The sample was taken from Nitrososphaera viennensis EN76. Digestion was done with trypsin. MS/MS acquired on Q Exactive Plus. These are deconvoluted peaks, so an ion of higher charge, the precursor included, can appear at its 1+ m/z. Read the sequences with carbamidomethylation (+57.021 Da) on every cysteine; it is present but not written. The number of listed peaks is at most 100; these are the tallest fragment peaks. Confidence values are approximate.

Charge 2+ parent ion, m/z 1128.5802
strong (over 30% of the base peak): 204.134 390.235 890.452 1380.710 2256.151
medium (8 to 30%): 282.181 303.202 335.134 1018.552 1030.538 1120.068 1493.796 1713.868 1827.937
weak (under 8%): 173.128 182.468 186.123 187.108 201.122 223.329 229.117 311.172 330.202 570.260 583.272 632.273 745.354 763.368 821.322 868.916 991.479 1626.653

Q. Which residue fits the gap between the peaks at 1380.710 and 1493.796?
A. A gap of 113.086 fits leucine or isoleucine (L/I), residue mass 113.084.

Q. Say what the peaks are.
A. 204.134 = y2, 303.202 = y3, 390.235 = y4, 890.452 = y9, 1018.552 = y10, 1380.710 = y13, 1493.796 = y14, 1713.868 = y16, 1827.937 = y17, 201.122 = b2, 763.368 = b7, 186.123 = y2-H2O, 187.108 = y2-NH3, 282.181 = b3-H2O, 583.272 = b6-NH3, 745.354 = b7-H2O, 868.916 = b16-NH3^2, 173.128 = a2, 1120.068 = parent-NH3^2, 2256.151 = parent, 229.117 = int(VE), 335.134 = int(NGY)

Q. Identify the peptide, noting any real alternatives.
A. {"ISVENGYINTFKGENSISVGK": "99%"}

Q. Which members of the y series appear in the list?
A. y2, y3, y4, y9, y10, y13, y14, y16 and y17.

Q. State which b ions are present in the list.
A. b2 and b7.

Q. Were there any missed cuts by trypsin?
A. 1, located after K12.